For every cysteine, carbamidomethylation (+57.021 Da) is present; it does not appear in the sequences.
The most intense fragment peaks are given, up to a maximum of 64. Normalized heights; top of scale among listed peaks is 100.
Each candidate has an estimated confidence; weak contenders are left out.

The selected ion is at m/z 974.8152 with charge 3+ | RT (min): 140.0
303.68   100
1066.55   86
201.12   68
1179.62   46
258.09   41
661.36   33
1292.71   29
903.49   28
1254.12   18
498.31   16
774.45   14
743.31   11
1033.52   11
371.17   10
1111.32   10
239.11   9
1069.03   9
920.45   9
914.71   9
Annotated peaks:
498.31	y4
661.36	y5 +Y
774.45	y6 +I
903.49	y7 +E
1066.55	y8 +Y
201.12	b2 +SI
239.11	int(HT)
258.09	int(PC)
371.17	int(PCL)
743.31	int(PCLGWE)
Possible identities:
#1 SITDPCLGWENTQQLIYEIYHTLK - fairly high
Modified residues: only the fixed ones
Protein: Phospho-2-dehydro-3-deoxyheptonate aldolase (IGS65_009270, A0AAX1K274)
Location: 319-342
Observed mass: 2921.424 Da

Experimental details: Origin (species): Streptococcus mutans serotype C. Experimental condition: material: cytoplasmic membrane; medium: Terleckyj defined medium; genotype: wild type. Protease: trypsin. MS used: Q Exactive HF.